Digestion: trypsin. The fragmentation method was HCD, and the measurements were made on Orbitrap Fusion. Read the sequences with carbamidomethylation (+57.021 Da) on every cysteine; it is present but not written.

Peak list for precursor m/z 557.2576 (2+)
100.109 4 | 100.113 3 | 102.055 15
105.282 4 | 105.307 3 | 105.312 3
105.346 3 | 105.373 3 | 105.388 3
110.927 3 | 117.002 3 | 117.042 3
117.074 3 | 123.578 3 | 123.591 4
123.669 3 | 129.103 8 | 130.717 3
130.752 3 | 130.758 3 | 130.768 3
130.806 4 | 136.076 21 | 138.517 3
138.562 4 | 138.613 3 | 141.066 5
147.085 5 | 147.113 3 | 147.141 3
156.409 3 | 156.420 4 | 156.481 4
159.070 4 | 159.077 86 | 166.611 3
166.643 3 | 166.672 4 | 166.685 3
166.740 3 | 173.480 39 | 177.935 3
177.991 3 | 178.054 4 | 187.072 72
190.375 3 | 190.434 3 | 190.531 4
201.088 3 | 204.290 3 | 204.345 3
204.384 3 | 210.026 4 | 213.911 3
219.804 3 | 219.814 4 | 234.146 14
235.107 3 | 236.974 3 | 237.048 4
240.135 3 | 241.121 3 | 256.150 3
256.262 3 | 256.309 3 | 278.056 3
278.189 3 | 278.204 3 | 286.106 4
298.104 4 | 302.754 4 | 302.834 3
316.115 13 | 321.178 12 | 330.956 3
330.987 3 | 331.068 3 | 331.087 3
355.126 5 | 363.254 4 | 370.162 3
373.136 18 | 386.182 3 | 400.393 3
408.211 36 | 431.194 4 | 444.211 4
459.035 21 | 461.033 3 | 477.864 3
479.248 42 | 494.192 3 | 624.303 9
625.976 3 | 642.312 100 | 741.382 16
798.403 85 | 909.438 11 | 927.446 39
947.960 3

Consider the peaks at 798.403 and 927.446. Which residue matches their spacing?
The gap comes to 129.043. The residue that fits is glutamate (E), residue mass 129.043.

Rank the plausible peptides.
1) DAEGVYASSSK (99%)

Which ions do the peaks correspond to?
642.31: y(6) | 159.08: a(2) | 798.40: y(8) | 187.07: b(2) | 479.25: y(5) | 927.45: y(9) | 408.21: y(4) | 136.08: imm Y | 373.14: b(4) | 741.38: y(7) | 102.06: imm E | 234.15: y(2) | 316.12: b(3) | 321.18: y(3) | 909.44: y(9)-H2O | 624.30: y(6)-H2O | 129.10: y(1)-H2O | 355.13: b(4)-H2O | 298.10: b(3)-H2O | 147.11: y(1) | 201.09: internal AE | 235.11: internal YA

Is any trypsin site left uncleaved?
Zero missed sites.

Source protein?
High-affinity branched chain amino acid ABC transporter, periplasmic branched chain amino acid-binding protein (DVU_0547, Q72EN0), residues 267 to 277.